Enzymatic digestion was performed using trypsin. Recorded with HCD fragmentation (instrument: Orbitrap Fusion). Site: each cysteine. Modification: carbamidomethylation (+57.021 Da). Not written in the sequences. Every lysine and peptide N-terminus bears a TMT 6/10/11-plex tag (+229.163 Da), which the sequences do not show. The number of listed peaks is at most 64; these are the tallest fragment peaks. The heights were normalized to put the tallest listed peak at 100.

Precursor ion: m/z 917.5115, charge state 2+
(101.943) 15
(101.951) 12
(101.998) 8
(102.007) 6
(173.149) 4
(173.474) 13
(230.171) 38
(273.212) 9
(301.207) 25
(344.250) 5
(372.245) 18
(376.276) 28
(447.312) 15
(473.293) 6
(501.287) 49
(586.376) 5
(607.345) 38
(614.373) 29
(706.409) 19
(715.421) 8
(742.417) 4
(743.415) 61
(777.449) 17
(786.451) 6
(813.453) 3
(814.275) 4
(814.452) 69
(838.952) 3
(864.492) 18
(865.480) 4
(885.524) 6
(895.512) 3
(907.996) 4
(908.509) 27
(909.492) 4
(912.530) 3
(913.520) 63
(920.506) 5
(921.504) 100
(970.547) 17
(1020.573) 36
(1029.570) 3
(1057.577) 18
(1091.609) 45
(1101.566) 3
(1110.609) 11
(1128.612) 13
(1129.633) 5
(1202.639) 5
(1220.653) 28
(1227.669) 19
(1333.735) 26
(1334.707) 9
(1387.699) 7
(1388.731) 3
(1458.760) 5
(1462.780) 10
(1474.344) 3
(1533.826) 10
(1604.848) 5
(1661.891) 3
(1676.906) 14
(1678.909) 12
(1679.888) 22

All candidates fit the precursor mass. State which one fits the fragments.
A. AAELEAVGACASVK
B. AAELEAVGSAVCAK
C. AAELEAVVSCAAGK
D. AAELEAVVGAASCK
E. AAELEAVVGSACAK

B, peptide AAELEAVGSAVCAK.

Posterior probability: 99%
Peak identities: 230.171 [cleaved tag] | 273.212 [a1] | 301.207 [b1] | 344.250 [a2] | 372.245 [b2] | 376.276 [y1] | 447.312 [y2] | 473.293 [a3] | 501.287 [b3] | 586.376 [a4] | 607.345 [y3] | 614.373 [b4] | 706.409 [y4] | 715.421 [a5] | 743.415 [b5] | 777.449 [y5] | 814.452 [b6] | 885.524 [a7] | 895.512 [b7-H2O] | 908.509 [precursor-H2O^2] | 913.520 [b7] | 921.504 [y7] | 970.547 [b8] | 1020.573 [y8] | 1057.577 [b9] | 1091.609 [y9] | 1110.609 [b10-H2O] | 1128.612 [b10] | 1202.639 [y10-H2O] | 1220.653 [y10] | 1227.669 [b11] | 1333.735 [y11] | 1387.699 [b12] | 1458.760 [b13] | 1462.780 [y12] | 1533.826 [y13]